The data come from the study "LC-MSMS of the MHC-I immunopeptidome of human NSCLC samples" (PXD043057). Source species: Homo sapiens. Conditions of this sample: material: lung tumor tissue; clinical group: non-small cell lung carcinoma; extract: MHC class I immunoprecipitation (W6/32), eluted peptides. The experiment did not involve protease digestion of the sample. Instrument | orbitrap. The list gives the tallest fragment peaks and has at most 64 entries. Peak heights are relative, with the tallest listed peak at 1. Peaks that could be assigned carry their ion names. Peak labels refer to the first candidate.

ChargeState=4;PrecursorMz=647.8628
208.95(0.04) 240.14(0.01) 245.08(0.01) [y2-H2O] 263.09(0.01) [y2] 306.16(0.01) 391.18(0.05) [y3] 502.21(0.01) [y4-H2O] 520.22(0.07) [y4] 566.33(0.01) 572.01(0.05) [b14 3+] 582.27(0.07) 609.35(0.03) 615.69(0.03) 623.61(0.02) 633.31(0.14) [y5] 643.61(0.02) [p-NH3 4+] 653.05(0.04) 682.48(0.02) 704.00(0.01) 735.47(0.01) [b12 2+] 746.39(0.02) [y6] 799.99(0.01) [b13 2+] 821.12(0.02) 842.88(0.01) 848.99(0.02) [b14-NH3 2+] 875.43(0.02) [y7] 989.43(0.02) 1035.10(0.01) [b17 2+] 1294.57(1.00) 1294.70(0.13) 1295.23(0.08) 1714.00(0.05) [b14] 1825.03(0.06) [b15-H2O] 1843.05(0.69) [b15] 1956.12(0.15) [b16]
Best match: KKKKKKNVKFPDEDEILEKDE
Confidence: probable, 90%
Modifications: none; Molecular formula: C115H194N30O37; Theoretical neutral mass: 2587.4221 Da; Bonds covered: 8 of 20; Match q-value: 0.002; Protein: Eukaryotic translation initiation factor 2 subunit 2 (EIF2S2, P20042); Residues: 124-144; Protein's organism: Homo sapiens; Observed mass: 2587.422 Da